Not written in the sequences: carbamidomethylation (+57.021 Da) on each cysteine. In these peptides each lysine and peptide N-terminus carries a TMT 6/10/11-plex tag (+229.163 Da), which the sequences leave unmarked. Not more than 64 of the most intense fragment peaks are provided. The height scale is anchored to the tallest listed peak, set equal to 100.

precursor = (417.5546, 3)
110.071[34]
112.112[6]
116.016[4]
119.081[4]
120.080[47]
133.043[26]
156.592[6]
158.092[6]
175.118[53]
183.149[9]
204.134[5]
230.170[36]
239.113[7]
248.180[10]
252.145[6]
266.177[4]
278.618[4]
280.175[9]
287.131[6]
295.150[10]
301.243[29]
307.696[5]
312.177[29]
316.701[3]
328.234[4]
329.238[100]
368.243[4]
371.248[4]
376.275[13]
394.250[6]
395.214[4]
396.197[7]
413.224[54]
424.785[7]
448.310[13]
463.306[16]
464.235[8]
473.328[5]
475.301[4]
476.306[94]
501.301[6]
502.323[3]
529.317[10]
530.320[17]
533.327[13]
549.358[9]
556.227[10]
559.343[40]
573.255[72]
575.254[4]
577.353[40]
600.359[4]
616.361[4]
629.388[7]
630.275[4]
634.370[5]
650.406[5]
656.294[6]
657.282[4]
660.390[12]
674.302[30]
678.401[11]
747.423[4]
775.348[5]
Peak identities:
* 329.238 = b1
* 476.306 = b2
* 573.255 = y4
* 413.224 = y3
* 175.118 = y1
* 120.080 = imm F
* 577.353 = b3
* 559.343 = b3-H2O
* 230.170 = tag ion
* 110.071 = imm H
* 674.302 = y5
* 312.177 = y2
* 301.243 = a1
* 133.043 = imm C(cam)
* 448.310 = a2
* 660.390 = b4-H2O
* 678.401 = b4
* 295.150 = y2-NH3
* 556.227 = y4-NH3
* 549.358 = a3
* 239.113 = TH internal
* 396.197 = y3-NH3
* 287.131 = y4++
* 156.592 = y2++
* 158.092 = y1-NH3
* 656.294 = y5-H2O
* 775.348 = y6
* 650.406 = a4
* 278.618 = y4-NH3++
* 657.282 = y5-NH3
* 395.214 = y3-H2O
Candidate sequences:
1. VFTTCTHR	confident
Mods: only the fixed ones
Elemental formula: C51[13C]4H88N15[15N]O15S
Monoisotopic mass: 1249.6440 Da
Error: -1.6 ppm
Organism: Chaetomium thermophilum
Measured neutral mass: 1249.642 Da
Order taken from the database: none

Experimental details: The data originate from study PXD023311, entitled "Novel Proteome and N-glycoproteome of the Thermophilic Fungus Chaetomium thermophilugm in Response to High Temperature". Taxon: Thermochaetoides thermophila. Recorded for this sample: strain: CGMCC 3.17990; material: mycelium; medium: CCM medium; time: 3 days growth; temperature: 30, 50 and 55 °C mixed in one TMT set; fraction: 11. Peptides were produced with trypsin as the protease. Instrument: Q Exactive Plus; fragmentation: HCD.